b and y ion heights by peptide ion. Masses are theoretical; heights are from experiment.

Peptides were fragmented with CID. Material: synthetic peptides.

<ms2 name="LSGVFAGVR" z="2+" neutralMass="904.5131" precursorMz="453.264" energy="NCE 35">
<mz>175.119 201.123 258.145 274.187 275.161 324.695 331.209 353.206 357.213 396.722 402.246 504.282 549.314 575.319 632.340 648.383 705.404 731.409 792.436</mz>
<intensity>3 20 4 2 1 1 19 2 32 3 24 10 100 10 1 6 70 3 16</intensity>
<ann>"y1" "b2" "b3" "y2" "y5 2+" "y6 2+" "y3" "y7 2+" "b4" "y8 2+" "y4" "b5" "y5" "b6" "b7" "y6" "y7" "b8" "y8"</ann>
</ms2>

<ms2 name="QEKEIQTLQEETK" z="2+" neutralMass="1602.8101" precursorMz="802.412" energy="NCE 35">
<mz>248.160 258.108 374.198 377.203 386.203 429.222 506.246 515.246 545.293 614.314 628.330 634.304 673.862 678.836 729.360 738.383 747.388 756.389 848.436 857.436 970.520 976.495 1089.579 1098.579 1218.621 1227.622 1346.716 1356.664 1457.712 1475.759</mz>
<intensity>27 8 1 20 4 3 35 8 3 7 32 60 82 3 44 66 50 18 96 7 17 100 84 12 67 11 18 18 4 1</intensity>
<ann>"y2" "b2" "y6 2+" "y3" "b3" "b7 2+" "y4" "b4" "y9 2+" "b10 2+" "b5" "y5" "y11 2+" "b11 2+" "b12 2+" "y12 2+" "y6" "b6" "y7" "b7" "b8" "y8" "y9" "b9" "y10" "b10" "y11" "b11" "b12" "y12"</ann>
</ms2>

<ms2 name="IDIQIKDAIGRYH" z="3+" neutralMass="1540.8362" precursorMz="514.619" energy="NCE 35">
<mz>156.077 160.074 229.118 238.124 266.635 319.140 323.177 342.202 356.224 358.696 416.209 449.256 470.261 475.241 480.257 505.798 532.263 534.308 536.799 583.345 600.828 612.359 645.347 657.370 693.891 711.440 714.883 716.384 826.467 831.411 897.504 959.506 1010.588 1072.590</mz>
<intensity>9 1 9 1 4 2 9 5 2 15 6 3 10 4 9 25 39 2 23 15 26 4 15 63 24 3 100 23 9 9 14 1 1 1</intensity>
<ann>"y1" "y2 2+" "b2" "y3 2+" "y4 2+" "y2" "y5 2+" "b3" "b6 2+" "y6 2+" "y7 2+" "b8 2+" "b4" "y3" "y8 2+" "b9 2+" "y4" "b10 2+" "y9 2+" "b5" "y10 2+" "b11 2+" "y5" "y11 2+" "b12 2+" "b6" "y12 2+" "y6" "b7" "y7" "b8" "y8" "b9" "y9"</ann>
</ms2>

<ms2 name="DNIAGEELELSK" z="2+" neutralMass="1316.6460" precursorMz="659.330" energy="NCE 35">
<mz>230.077 234.145 343.161 347.229 359.703 414.198 424.224 471.220 476.271 488.253 544.795 589.356 600.262 718.398 729.305 842.389 847.441 904.462 971.432 975.499 1084.516 1088.583 1171.548 1202.626</mz>
<intensity>31 7 37 12 1 27 1 5 22 1 10 11 7 19 4 9 12 98 9 100 12 12 7 1</intensity>
<ann>"b2" "y2" "b3" "y3" "y6 2+" "b4" "y7 2+" "b5" "y4" "y9 2+" "y10 2+" "y5" "b6" "y6" "b7" "b8" "y7" "y8" "b9" "y9" "b10" "y10" "b11" "y11"</ann>
</ms2>

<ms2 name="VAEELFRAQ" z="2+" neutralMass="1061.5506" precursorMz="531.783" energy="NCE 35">
<mz>171.113 218.114 261.145 300.155 317.687 374.215 382.208 423.229 429.198 446.730 458.748 482.248 521.283 542.282 634.367 689.350 763.410 845.452 892.452 916.489 963.489</mz>
<intensity>8 17 1 9 3 53 1 1 20 26 2 6 100 26 40 25 31 41 28 26 5</intensity>
<ann>"b2" "y2" "y4 2+" "b3" "y5 2+" "y3" "y6 2+" "b7 2+" "b4" "y7 2+" "b8 2+" "y8 2+" "y4" "b5" "y5" "b6" "y6" "b7" "y7" "b8" "y8"</ann>
</ms2>

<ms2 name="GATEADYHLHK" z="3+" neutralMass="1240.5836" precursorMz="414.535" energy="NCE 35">
<mz>129.066 142.589 147.113 230.114 267.661 284.172 349.193 359.156 397.256 406.706 430.193 442.225 506.746 534.315 545.220 548.246 557.270 592.788 697.378 812.405 883.442</mz>
<intensity>4 1 1 2 1 1 67 1 5 1 1 13 10 1 1 9 100 1 1 1 1</intensity>
<ann>"b2" "y2 2+" "y1" "b3" "y4 2+" "y2" "y5 2+" "b4" "y3" "y6 2+" "b5" "y7 2+" "y8 2+" "y4" "b6" "b10 2+" "y9 2+" "y10 2+" "y5" "y6" "y7"</ann>
</ms2>

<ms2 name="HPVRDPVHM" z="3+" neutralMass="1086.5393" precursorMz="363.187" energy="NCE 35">
<mz>144.062 150.058 235.119 242.123 245.648 287.117 303.161 334.187 351.688 377.687 401.222 427.221 469.751 475.747 483.238 490.288 598.265 605.315 702.368 754.366 801.437 853.435</mz>
<intensity>1 8 12 1 1 12 29 4 26 1 42 3 31 100 14 1 1 2 1 1 4 1</intensity>
<ann>"y2 2+" "y1" "b2" "y4 2+" "b4 2+" "y2" "b5 2+" "b3" "b6 2+" "y6 2+" "b7 2+" "y7 2+" "b8 2+" "y8 2+" "y4" "b4" "y5" "b5" "b6" "y6" "b7" "y7"</ann>
</ms2>

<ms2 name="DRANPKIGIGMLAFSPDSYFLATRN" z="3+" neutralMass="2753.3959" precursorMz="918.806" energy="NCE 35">
<mz>272.135 289.162 343.172 361.203 390.210 398.227 457.215 461.247 483.280 486.251 511.791 554.268 574.331 577.311 592.291 633.853 635.807 669.372 682.363 709.341 721.399 742.906 786.422 795.447 801.402 834.948 852.469 884.462 892.462 895.433 935.978 965.553 971.495 980.485 1017.509 1022.574 1037.027 1086.521 1091.043 1147.586 1149.601 1153.615 1183.104 1183.574 1206.623 1233.628 1242.141 1266.699 1270.606 1337.736 1417.675 1484.804 1488.712 1571.836 1601.796 1732.836 1789.858 1959.963</mz>
<intensity>1 1 3 1 5 2 47 9 2 2 2 8 8 6 7 8 4 15 14 4 16 21 35 23 5 4 18 8 19 6 2 8 19 4 6 3 3 7 6 15 5 5 6 100 2 7 2 5 54 5 35 3 17 2 4 2 2 1</intensity>
<ann>"b2" "y2" "b3" "y6 2+" "y3" "b7 2+" "b4" "y4" "b9 2+" "y8 2+" "b10 2+" "b5" "y5" "b11 2+" "y10 2+" "b12 2+" "y11 2+" "b13 2+" "b6" "y12 2+" "y6" "b14 2+" "b15 2+" "b7" "y14 2+" "b16 2+" "b8" "y7" "b17 2+" "y16 2+" "b18 2+" "b9" "y8" "y18 2+" "b19 2+" "b10" "y19 2+" "y9" "b20 2+" "b21 2+" "y21 2+" "b11" "b22 2+" "y10" "y22 2+" "b23 2+" "y23 2+" "b12" "y11" "b13" "y12" "b14" "y13" "b15" "y14" "y15" "y16" "y18"</ann>
</ms2>

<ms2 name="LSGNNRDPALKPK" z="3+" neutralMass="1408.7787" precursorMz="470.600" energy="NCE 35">
<mz>147.113 201.123 243.176 244.166 258.145 321.670 327.221 372.188 372.261 379.183 384.734 427.709 463.228 485.345 486.231 519.770 519.806 556.382 576.828 583.817 605.339 632.344 642.332 648.855 653.434 757.359 768.461 925.449 1038.533 1038.605</mz>
<intensity>1 12 3 10 1 2 67 5 5 34 3 3 6 12 3 7 7 6 5 6 100 4 6 87 34 33 1 1 1 1</intensity>
<ann>"y1" "b2" "y4 2+" "y2" "b3" "b6 2+" "y6 2+" "b4" "y3" "b7 2+" "y7 2+" "b8 2+" "b9 2+" "y4" "b5" "b10 2+" "y9 2+" "y5" "y10 2+" "b11 2+" "y11 2+" "b12 2+" "b6" "y12 2+" "y6" "b7" "y7" "b9" "b10" "y9"</ann>
</ms2>

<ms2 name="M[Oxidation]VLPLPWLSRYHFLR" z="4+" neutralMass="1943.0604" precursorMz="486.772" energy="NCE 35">
<mz>144.605 175.119 191.448 218.139 247.111 286.669 288.203 360.195 364.542 368.200 435.271 446.251 457.248 458.919 489.767 496.614 503.939 528.965 546.309 566.659 570.332 572.330 590.657 599.682 605.344 639.349 667.385 686.876 687.875 735.394 744.417 755.405 792.944 828.940 853.464 885.482</mz>
<intensity>1 7 1 1 12 2 3 22 3 3 8 2 11 100 1 4 2 54 37 84 23 12 5 9 7 33 4 2 64 1 6 1 6 1 2 1</intensity>
<ann>"y2 2+" "y1" "y4 3+" "y3 2+" "b2" "y4 2+" "y2" "b3" "y8 3+" "y5 2+" "y3" "y6 2+" "b4" "y10 3+" "y7 2+" "y11 3+" "b12 3+" "y12 3+" "y8 2+" "y13 3+" "b5" "y4" "b14 3+" "y14 3+" "b10 2+" "y9 2+" "b6" "b11 2+" "y10 2+" "y5" "y11 2+" "b12 2+" "y12 2+" "b13 2+" "b7" "b14 2+"</ann>
</ms2>